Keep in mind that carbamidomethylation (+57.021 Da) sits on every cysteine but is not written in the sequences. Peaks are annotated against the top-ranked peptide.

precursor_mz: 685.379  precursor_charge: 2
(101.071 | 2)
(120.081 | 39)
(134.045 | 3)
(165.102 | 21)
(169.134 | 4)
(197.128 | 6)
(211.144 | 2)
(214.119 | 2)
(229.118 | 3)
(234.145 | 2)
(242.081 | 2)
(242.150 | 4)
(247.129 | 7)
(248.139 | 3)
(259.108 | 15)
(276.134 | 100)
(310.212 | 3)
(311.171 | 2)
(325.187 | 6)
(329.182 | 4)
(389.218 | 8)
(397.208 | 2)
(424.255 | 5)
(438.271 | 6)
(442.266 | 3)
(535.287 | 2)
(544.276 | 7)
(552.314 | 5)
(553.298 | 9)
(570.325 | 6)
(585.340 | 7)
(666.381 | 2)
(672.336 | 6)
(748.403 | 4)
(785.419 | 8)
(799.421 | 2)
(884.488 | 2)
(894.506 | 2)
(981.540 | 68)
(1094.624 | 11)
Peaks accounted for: {"y(2) +SK": 234.145, "y(3) +Y": 397.208, "y(4) +F": 544.276, "y(5) +Q": 672.336, "y(6) +I": 785.419, "y(7) +V": 884.488, "y(8) +P": 981.540, "y(9) +I": 1094.624, "b(2) +FQ": 276.134, "b(3) +I": 389.218, "b(5) +PV": 585.340, "b(2)-17": 259.108, "a(2)": 248.139, "int. PV-28": 169.134, "int. PV": 197.128, "int. IP": 211.144, "int. QI": 242.150, "int. IPV": 310.212, "int. QIPV": 438.271, "int. PVIQFY": 748.403, "immonium Q": 101.071, "immonium F": 120.081}
Peptide call: FQIPVIQFYSK
Confidence: 99%
Calculated mass: 1368.7442 Da

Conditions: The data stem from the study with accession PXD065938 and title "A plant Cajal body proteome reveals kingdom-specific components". Taxon: Nicotiana benthamiana. Sample details: material: leaf; extract: streptavidin-enriched biotinylated proteins; treatment: biotin labelling; method: Q Exactive HF, top7; pooled peak list. The sample was digested using trypsin. Processing: isotope clusters collapsed and converted to charge 1; other peaks left as measured.